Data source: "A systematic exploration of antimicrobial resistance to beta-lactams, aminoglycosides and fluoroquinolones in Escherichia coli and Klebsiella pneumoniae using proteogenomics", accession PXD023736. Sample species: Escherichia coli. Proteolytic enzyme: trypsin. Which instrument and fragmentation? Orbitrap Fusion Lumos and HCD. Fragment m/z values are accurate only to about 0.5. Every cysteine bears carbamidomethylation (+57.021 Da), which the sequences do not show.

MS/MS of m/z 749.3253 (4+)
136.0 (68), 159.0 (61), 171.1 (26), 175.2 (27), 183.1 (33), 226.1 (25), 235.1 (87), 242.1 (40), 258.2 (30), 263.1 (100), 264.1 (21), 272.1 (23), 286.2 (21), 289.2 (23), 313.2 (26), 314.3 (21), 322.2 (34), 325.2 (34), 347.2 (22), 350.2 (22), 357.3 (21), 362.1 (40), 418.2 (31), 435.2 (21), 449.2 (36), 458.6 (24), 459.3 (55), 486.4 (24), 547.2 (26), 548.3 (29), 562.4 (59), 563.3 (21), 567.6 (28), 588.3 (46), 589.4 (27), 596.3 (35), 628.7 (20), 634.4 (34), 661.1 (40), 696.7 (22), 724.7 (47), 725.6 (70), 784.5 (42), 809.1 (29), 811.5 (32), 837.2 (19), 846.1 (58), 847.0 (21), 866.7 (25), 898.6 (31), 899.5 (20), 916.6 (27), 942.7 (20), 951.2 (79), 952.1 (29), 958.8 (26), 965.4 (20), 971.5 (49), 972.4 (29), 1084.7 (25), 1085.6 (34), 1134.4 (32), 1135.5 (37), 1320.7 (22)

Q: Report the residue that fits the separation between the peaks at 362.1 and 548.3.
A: The separation is 186.2, consistent with tryptophan (W) at residue mass 186.1.

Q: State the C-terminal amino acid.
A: Arginine, R.

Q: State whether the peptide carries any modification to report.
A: The answer is no.

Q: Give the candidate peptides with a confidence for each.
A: DFVWCQEEPLNQGAWYCSQHHFR
Confidence: 99%

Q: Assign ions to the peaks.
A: 175.2 y1, 322.2 y2, 459.3 y3, 596.3 y4, 811.5 y6, 971.5 y7, 486.4 y7^2, 1134.4 y8, 1320.7 y9, 724.7 y11^2, 846.1 y13^2, 951.2 y15^2, 634.4 y15^3, 263.1 b2, 362.1 b3, 548.3 b4, 965.4 b7, 235.1 a2, 136.0 immonium Y, 159.0 immonium W, 972.4 y7 iso1